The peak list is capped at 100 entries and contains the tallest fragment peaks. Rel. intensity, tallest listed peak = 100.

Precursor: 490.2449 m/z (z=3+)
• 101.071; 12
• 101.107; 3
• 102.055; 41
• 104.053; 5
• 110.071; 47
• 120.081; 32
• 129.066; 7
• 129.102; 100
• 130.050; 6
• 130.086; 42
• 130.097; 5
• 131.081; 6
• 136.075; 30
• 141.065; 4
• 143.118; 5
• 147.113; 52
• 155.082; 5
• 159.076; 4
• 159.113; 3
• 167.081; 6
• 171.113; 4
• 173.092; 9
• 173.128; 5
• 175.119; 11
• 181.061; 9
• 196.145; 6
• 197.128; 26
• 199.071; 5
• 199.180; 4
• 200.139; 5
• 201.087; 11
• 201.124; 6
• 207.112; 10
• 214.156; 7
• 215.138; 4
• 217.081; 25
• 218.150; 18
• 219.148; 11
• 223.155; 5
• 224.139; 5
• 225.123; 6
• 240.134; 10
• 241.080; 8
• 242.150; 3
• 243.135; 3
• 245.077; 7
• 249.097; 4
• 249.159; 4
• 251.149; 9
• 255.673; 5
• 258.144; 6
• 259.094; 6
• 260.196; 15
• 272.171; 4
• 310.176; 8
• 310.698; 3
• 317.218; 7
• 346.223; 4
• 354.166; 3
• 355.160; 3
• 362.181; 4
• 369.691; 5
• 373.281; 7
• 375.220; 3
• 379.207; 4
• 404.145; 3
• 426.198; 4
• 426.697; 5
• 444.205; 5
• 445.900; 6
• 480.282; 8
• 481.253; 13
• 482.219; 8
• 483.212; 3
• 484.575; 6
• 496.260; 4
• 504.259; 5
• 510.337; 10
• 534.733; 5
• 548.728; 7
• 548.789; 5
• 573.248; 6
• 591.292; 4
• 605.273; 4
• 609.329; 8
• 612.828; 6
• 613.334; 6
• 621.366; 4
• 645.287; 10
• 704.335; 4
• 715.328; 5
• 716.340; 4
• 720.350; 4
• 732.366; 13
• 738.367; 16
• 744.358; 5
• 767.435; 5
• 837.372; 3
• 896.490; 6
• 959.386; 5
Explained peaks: y1+ 147.113, y2+ 260.196, y3+ 373.281, y4+ 510.337, y4++ 255.673, y6+ 767.435, y7+ 896.490, y9++ 548.789, y10++ 612.828, b2+ 245.077, b4+ 444.205, b5+ 573.248, b8+ 959.386, b9++ 548.728, b10++ 605.273, y1-H2O+ 129.102, y1-NH3+ 130.086, y5-NH3+ 621.366, y6-H2O++ 375.220, y8-H2O++ 504.259, b3-H2O+ 355.160, b4-H2O+ 426.198, a2+ 217.081, prec-NH3+++ 484.575, internal QHL 379.207, Q immonium 101.071, K immonium 101.107, E immonium 102.055, H immonium 110.071, y10++ 13C 613.334
Sequence: DEKAEEEQHLLK
Confidence: highly likely
Chemical formula: C62H101N17O24
Error: -5.2 ppm
Matched intensity: 47%
Bonds covered: 9 of 11
Residues whose order the peaks leave open: D1-E2, E7-Q8

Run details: Source organism: Drosophila melanogaster. The protein sample was treated with trypsin for digestion. The instrument was Q Exactive, and the fragmentation method was HCD.